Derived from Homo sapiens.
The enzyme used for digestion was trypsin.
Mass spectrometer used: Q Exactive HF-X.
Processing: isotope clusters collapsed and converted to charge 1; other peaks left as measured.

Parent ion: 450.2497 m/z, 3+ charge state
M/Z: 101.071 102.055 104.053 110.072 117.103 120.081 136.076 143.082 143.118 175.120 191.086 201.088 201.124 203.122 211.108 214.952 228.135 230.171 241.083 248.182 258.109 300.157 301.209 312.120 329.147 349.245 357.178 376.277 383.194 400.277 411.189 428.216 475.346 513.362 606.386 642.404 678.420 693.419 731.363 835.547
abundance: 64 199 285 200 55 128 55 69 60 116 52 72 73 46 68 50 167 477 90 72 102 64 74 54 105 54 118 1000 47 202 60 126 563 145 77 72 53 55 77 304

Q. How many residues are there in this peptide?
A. Length: 10 residues.

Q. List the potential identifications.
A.
  VQEAVESMVK(tmt) | 0.99

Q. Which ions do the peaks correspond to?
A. [(376.277, "y1"), (475.346, "y2"), (230.171, "tag ion"), (104.053, "Imm-M"), (102.055, "Imm-E"), (228.135, "b2"), (428.216, "b4"), (357.178, "b3"), (329.147, "QEA internal"), (258.109, "QE internal"), (606.386, "y3"), (201.088, "EA internal"), (211.108, "b2-17"), (101.071, "Imm-Q"), (300.157, "EAV internal"), (411.189, "b4-17"), (693.419, "y4")]

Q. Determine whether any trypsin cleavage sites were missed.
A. Zero missed sites.